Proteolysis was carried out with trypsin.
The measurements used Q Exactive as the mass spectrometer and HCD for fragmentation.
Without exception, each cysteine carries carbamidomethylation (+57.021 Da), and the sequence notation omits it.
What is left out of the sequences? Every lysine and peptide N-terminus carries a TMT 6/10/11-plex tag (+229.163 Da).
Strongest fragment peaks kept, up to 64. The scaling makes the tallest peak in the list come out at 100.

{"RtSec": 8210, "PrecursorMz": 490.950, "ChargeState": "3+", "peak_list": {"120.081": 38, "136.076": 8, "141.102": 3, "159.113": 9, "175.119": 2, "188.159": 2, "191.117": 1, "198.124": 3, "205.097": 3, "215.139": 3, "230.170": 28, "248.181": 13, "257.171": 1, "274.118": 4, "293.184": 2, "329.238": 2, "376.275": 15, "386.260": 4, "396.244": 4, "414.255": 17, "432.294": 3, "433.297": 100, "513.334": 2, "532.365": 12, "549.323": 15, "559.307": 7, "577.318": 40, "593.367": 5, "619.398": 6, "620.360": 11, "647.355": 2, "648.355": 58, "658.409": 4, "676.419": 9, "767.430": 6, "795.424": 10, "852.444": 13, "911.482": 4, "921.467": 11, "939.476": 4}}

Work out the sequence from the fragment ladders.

In neutral form, the 3+ precursor at m/z 490.950 has a mass of 1469.828 Da.

With water plus a proton (19.018) as the starting point, the y ladder from the C-terminus reads:
y1 376.275: +357.257 = K(+229.16)
y2 433.297: +57.022 = G
y3 532.365: +99.068 = V
y4 619.398: +87.033 = S
y5 676.419: +57.021 = G
Subtracting the last y ion from MH+: 794.42 = an unread stretch

b series from the N-terminal end, starting value H+ (1.007):
b2 414.255: +413.248 = a gap that fits P + S, after taking off the terminal +229.16 (order open)
b3 577.318: +163.063 = Y
b4 648.355: +71.037 = A
b5 795.424: +147.069 = F
b6 852.444: +57.020 = G
b7 939.476: +87.032 = S
End of the b ladder to MH+ - H2O: 513.35 = a gap that fits K(+229.16) + R (order open)

The steps fix {413.248}YAFGSVGK, where a mass stands for residues that they leave open.

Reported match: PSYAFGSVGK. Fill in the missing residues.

The gap of 413.248 is [TMT6plex]-PS, calculated 413.248.
The peptide's calculated mass is 1469.828 Da.

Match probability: 0.99
Matched peaks:
- 120.08: imm. F
- 136.08: imm. Y
- 205.10: internal-FG
- 230.17: intact tag
- 376.28: y_1
- 386.26: a_2
- 396.24: b_2-18
- 414.26: b_2
- 433.30: y_2
- 532.37: y_3
- 549.32: a_3
- 559.31: b_3-18
- 577.32: b_3
- 619.40: y_4
- 620.36: a_4
- 648.36: b_4
- 658.41: y_5-18
- 676.42: y_5
- 767.43: a_5
- 795.42: b_5
- 852.44: b_6
- 911.48: a_7
- 921.47: b_7-18
- 939.48: b_7